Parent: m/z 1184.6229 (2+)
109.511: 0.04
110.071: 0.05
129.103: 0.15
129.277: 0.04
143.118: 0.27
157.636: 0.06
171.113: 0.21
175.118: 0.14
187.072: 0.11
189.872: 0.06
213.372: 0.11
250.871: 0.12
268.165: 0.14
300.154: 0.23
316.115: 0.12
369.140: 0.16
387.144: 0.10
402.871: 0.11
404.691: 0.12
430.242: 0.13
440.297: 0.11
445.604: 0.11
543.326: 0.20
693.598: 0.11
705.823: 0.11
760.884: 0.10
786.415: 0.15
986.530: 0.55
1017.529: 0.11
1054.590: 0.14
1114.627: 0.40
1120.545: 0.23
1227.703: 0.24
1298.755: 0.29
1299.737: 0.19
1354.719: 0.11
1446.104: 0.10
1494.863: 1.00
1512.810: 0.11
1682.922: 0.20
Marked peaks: 143.118 a2 | 171.113 b2 | 175.118 y1 | 187.072 internal GE | 268.165 internal PVA | 300.154 b3 | 316.115 internal GEE | 430.242 y4 | 543.326 y5 | 786.415 y7 | 986.530 y9 | 1114.627 y10 | 1227.703 y11 | 1298.755 y12 | 1494.863 y14 | 1682.922 y16
Top hit: GLEAGEESTPVALKTVNELASPR, very high, 99%
PTMs: none | Formula: C101H170N28O37 | Calculated monoisotopic mass: 2367.2282 Da | Explained intensity: 62% | Residues the ladder does not order: G1-L2, A4-E7, S8-T9, P10-V11, T15-V16, N17-E18, A20-P22

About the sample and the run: Conditions of this sample: run type: standard. The spectra were recorded with HCD fragmentation. Material: synthetic peptides.